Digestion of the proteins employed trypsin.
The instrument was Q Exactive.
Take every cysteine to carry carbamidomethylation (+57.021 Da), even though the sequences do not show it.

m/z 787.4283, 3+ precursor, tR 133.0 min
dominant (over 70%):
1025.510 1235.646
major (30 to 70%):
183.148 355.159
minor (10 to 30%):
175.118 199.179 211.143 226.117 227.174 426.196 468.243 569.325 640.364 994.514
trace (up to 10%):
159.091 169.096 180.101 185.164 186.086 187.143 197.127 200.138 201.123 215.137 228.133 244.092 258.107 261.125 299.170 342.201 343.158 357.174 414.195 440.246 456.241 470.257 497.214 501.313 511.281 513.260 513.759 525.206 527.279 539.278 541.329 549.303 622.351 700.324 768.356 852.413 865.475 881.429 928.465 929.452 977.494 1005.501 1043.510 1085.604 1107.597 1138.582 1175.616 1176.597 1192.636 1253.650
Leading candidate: LLDAGVAPQEIPLPHEFLMNR - strong, 90%
Modifications: none | Molecular formula: C107H170N28O30S | Monoisotopic mass: 2359.2358 Da | Error: +11.5 ppm | Bonds covered: 10 of 20 | Observed mass: 2359.263 Da | Order not shown by the fragments: A4-G5, P8-Q9, P12-L13, P14-N20
What each peak is: internal-AP 169.10, y1 175.12, internal-IP-CO 183.15, a2 199.18, internal-IP 211.14, internal-PQ 226.12, b2 227.17, internal-AGV 228.13, internal-DAG 244.09, internal-QE 258.11, internal-AGVA 299.17, b3 342.20, internal-DAGV 343.16, internal-PQE 355.16, internal-LDAG 357.17, internal-APQE 426.20, internal-PQEI 468.24, b5 470.26, a6 541.33, b6 569.33, b7-H2O 622.35, b7 640.36, b9 865.48, b10-NH3 977.49, b10 994.51, y8 1043.51, b11 1107.60, y9-H2O 1138.58, y10 1253.65